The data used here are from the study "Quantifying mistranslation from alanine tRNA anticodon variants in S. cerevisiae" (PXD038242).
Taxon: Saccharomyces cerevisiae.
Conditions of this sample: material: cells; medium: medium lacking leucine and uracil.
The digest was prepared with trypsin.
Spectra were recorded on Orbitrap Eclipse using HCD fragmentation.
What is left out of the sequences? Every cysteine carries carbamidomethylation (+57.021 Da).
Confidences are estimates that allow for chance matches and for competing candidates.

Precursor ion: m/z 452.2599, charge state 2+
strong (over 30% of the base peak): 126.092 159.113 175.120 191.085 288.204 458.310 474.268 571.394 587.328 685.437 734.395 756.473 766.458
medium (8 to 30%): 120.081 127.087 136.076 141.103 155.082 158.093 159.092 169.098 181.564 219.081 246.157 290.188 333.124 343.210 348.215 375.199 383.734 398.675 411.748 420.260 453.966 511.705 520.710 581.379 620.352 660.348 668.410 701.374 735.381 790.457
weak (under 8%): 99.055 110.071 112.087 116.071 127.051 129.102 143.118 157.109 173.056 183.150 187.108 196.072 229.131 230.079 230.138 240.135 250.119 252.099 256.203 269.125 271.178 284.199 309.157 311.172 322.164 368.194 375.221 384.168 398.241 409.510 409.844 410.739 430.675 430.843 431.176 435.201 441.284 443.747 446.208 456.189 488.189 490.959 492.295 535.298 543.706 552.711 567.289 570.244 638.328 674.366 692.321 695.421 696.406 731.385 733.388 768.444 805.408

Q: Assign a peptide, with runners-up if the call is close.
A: M[Oxidation]ANLK[Acetyl]IR (confidence 99%)

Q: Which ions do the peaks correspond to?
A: 175.120 (y1), 288.204 (y2), 458.310 (y3), 571.394 (y4), 685.437 (y5), 756.473 (y6), 219.081 (b2), 333.124 (b3), 446.208 (b4), 157.109 (y1-H2O), 158.093 (y1-NH3), 271.178 (y2-NH3), 441.284 (y3-NH3), 668.410 (y5-NH3), 155.082 (b2-CH4SO), 269.125 (b3-CH4SO), 191.085 (a2), 420.260 (p-CH4SO++), 443.747 (p-NH3++), 398.241 (int. NLK[Acetyl]), 112.087 (R-NH3 immonium), 126.092 (K(ac)-NH3 immonium), 143.118 (K(ac) immonium)

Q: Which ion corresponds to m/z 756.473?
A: m/z 756.473, ion y6, the last 6 residues (ANLKIR), charge 1+.

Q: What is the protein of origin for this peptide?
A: Partitioning protein REP1 (REP1, P03871), residues 286 to 292.

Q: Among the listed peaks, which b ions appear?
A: b2, b3 and b4.